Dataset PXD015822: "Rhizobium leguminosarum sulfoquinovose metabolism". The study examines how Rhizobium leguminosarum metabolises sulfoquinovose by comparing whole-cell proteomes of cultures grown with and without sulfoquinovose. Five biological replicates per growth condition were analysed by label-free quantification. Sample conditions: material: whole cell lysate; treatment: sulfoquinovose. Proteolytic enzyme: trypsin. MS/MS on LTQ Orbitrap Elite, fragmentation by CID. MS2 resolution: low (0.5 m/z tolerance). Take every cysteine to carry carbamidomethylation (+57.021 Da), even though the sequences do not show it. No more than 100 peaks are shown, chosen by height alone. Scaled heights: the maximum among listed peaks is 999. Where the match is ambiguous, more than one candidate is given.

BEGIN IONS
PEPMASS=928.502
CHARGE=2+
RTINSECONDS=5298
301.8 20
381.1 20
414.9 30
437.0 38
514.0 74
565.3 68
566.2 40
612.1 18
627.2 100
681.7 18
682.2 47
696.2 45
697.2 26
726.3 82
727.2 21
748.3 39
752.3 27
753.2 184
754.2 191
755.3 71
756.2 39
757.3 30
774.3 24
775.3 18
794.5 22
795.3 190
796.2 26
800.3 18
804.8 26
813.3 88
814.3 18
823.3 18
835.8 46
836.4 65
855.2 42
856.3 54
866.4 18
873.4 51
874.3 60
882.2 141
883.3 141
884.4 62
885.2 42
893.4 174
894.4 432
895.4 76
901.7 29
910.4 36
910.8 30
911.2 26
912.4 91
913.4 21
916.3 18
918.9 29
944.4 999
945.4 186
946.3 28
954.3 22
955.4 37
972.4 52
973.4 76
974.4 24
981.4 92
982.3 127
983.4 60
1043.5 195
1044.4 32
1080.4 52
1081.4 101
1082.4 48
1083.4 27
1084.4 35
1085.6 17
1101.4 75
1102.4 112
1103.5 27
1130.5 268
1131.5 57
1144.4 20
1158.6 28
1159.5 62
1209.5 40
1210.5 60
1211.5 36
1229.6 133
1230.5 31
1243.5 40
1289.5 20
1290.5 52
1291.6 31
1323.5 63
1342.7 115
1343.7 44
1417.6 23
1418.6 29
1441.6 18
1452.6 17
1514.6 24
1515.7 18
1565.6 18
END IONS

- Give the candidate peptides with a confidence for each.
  {"DADLVIVSVPVGASESVAK": "99%"}

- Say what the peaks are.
  748.3	y8
944.4	y10
1043.5	y11
1130.5	y12
1229.6	y13
1342.7	y14
627.2	b6
726.3	b7
813.3	b8
912.4	b9
1323.5	b14
1452.6	b15
795.3	b8-18
894.4	b9-18
727.2	b7 isotope
796.2	b8-18 isotope
814.3	b8 isotope
895.4	b9-18 isotope
913.4	b9 isotope
945.4	y10 isotope
1044.4	y11 isotope
1131.5	y12 isotope
1230.5	y13 isotope
1343.7	y14 isotope

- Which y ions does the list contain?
  y8, y10, y11, y12, y13 and y14.

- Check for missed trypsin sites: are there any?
  No site was missed.

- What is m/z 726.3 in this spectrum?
  For m/z 726.3, the assignment is b7: the first 7 residues (DADLVIV), charge 1+.